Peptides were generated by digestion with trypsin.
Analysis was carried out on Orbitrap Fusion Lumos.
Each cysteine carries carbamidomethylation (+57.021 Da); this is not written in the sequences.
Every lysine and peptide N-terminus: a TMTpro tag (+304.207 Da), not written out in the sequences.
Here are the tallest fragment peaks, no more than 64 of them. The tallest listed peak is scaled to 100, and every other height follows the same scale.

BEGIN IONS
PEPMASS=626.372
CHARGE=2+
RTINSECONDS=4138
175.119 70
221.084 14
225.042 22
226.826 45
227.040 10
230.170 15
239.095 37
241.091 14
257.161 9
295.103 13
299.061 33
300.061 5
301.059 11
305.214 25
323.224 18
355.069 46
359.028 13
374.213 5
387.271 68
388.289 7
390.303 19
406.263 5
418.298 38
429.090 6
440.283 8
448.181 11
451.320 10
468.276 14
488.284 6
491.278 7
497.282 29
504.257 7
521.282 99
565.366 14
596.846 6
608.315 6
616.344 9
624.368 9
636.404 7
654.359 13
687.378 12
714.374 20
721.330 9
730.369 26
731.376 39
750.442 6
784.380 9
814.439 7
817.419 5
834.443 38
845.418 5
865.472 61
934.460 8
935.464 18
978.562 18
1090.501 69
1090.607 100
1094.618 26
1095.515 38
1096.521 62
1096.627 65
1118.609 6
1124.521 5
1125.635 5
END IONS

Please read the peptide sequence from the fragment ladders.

Precursor: m/z 626.372; charge: 2+; neutral mass: 1250.729 Da.

y series, reading in from the C-terminus, initial value water plus a proton (19.018):
y1 175.119: +156.101 = R
y3 387.271: +212.152 = a mass that would fit L/I + V
y 616.344: +229.073 = a mass that would fit D + N
y 687.378: +71.034 = A
y 834.443: +147.065 = F
Intact peptide (MH+) less the final y ion: 417.29 = L/I with the terminal +304.21

The b series is read from the N-terminus and starts from a proton (1.007):
b1 418.298: +417.291 = L/I with the terminal +304.21
b2 565.366: +147.068 = F
b3 636.404: +71.038 = A
b 750.442: +114.038 = possibly N, or G + G
b 865.472: +115.030 = D
b 978.562: +113.090 = L/I
What remains between the final b ion and the whole peptide (MH+, less water)? 255.16 = a mass that would fit R + V

Between the cleavages of b 978.562 and y 175.119, by the precursor mass: 99.06 = V

Combined: LFA[114.038]DLVR. These steps give only the mass of each gap. Each L may be isoleucine.

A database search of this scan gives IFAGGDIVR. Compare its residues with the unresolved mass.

The gap of 114.038 is GG, calculated 114.043.
Peptide mass: 1250.731 Da (calculated).

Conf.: 99%
Ions assigned: y(1) (175.12) | y(3) (387.27) | b(6) (865.47) | y(8) (834.44) | b(1) (418.30) | intact tag (305.21) | a(1) (390.30) | b(7) (978.56) | b(2) (565.37) | y(7) (687.38) | y(2)-NH3 (257.16) | y(6) (616.34) | b(3) (636.40) | b(5) (750.44) | y(8)-NH3 (817.42)